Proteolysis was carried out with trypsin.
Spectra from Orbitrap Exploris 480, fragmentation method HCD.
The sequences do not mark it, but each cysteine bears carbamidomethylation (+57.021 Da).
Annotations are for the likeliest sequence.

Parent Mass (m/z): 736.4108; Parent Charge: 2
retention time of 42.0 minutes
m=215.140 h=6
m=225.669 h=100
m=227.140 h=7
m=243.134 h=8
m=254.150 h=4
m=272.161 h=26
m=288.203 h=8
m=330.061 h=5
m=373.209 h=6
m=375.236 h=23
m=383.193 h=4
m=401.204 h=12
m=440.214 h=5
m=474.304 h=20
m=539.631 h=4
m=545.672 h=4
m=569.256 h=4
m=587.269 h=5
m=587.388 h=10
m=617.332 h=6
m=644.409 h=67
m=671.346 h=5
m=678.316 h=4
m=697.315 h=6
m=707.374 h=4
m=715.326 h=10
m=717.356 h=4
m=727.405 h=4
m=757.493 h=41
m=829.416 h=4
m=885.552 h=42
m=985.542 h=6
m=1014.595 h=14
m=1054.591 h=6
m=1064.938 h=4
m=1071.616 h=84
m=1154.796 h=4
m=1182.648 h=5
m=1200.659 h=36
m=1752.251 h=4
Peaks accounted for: 288.203 -> y2 +LR; 375.236 -> y3 +S; 474.304 -> y4 +V; 587.388 -> y5 +I; 644.409 -> y6 +G; 757.493 -> y7 +L; 885.552 -> y8 +Q; 1014.595 -> y9 +E; 1071.616 -> y10 +G; 1200.659 -> y11 +E; 272.161 -> b3 +TGL; 401.204 -> b4 +E; 587.269 -> b6 +GE; 715.326 -> b7 +Q; 1054.591 -> y10-NH3; 1182.648 -> y11-H2O; 254.150 -> b3-H2O; 383.193 -> b4-H2O; 440.214 -> b5-H2O; 569.256 -> b6-H2O; 697.315 -> b7-H2O; 373.209 -> a4; 727.405 -> precursor-H2O++; 215.140 -> internal LE-CO; 243.134 -> internal LE
Putative peptide: TGLEGEQLGIVSLR - 99%
Chemical formula: C63H110N18O22; Mass error: +1.9 ppm; Share of listed intensity explained: 74%; Backbone bonds with an ion: 10 of 13; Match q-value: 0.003; Measured neutral mass: 1470.807 Da; Termini: one end was not made by the enzyme; Residues whose order the peaks leave open: T1-L3, L13-R14